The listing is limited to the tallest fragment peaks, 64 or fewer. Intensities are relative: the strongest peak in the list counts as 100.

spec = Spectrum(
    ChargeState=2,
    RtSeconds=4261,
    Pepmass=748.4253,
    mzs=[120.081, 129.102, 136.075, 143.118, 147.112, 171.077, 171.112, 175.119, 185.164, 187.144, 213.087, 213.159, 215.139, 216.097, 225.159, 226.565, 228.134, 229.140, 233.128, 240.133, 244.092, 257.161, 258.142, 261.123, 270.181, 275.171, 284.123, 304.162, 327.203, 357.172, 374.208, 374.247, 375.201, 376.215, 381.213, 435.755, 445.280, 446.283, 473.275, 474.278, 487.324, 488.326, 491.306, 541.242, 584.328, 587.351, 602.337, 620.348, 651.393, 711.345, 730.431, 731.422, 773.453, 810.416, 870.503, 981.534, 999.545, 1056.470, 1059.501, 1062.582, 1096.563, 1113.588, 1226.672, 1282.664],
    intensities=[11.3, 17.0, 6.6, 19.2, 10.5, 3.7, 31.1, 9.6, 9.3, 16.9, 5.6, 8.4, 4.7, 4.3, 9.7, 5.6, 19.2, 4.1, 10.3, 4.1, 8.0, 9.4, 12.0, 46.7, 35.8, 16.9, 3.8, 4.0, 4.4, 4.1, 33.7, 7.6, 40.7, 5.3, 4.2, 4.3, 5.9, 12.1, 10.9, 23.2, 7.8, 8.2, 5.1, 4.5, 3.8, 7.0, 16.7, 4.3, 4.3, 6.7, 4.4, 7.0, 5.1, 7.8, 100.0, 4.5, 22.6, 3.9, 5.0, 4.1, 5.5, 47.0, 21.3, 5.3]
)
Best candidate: GIVLNEPSVVAIER [near certain, 99%]
Mods: none | Precursor mass error: -3.0 ppm | Explained intensity: 40% | Backbone bonds with an ion: 9 of 13 | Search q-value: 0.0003 | Measured neutral mass: 1494.836 Da | Order not shown by the fragments: G1-I2, S8-V9, V10-I12
Labelled peaks: a2 (143.118), b2 (171.112), y1 (175.119), b3 (270.181), y2 (304.162), internal VLN (327.203), y8^2 (435.755), y5 (587.351), y7 (773.453), y8 (870.503), y9-18 (981.534), y9 (999.545), b11-17 (1062.582), y10-17 (1096.563), y10 (1113.588), y11 (1226.672)

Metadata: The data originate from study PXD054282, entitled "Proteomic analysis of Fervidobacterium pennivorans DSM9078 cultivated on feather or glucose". Species sampled: Fervidobacterium pennivorans DSM 9078. Experimental condition: strain: DSM 9078; genome: CP003260. The digestion used trypsin. Instrument for these spectra: Orbitrap Exploris 480.